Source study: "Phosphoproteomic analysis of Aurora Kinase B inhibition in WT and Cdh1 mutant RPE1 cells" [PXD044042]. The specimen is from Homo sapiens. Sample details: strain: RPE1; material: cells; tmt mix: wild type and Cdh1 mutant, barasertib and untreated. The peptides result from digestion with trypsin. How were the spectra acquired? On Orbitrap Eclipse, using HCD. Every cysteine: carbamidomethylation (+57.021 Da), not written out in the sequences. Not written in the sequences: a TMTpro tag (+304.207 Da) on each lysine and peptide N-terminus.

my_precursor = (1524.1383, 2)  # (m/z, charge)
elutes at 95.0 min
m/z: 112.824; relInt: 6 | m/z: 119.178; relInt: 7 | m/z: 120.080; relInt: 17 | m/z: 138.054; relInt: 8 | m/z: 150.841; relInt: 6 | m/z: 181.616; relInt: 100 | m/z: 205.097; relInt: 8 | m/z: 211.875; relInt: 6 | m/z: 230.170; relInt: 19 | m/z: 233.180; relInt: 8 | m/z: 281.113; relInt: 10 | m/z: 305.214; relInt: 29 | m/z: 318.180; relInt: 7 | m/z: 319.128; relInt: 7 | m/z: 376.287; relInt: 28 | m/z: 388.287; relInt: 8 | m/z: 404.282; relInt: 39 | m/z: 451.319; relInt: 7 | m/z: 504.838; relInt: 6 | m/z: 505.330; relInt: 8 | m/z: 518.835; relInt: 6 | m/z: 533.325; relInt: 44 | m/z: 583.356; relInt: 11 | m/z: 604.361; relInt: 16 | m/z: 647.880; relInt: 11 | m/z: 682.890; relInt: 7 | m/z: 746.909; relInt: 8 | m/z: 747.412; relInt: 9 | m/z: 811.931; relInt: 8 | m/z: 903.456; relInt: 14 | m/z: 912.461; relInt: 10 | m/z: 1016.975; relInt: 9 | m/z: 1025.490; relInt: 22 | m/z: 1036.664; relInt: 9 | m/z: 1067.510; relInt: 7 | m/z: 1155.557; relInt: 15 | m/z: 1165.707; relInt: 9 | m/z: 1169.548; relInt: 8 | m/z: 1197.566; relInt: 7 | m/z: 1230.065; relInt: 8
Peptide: VEAKEES(ph)EES(ph)DEDM(ox)GFGLFD
Estimated confidence: probable, 90%
Elemental formula: C111[13C]14H191N23[15N]4O54P2S; Intensity explained: 38%; Order not shown by the fragments: E6-L18, F19-D20
Fragment matches: {"533.33": "b2+", "404.28": "b1+", "305.21": "whole tag", "376.29": "a1+", "120.08": "Imm-F", "604.36": "b3+", "281.11": "y2+", "1165.71": "b5+", "1036.66": "b4+", "505.33": "a2+", "318.18": "int. FGL"}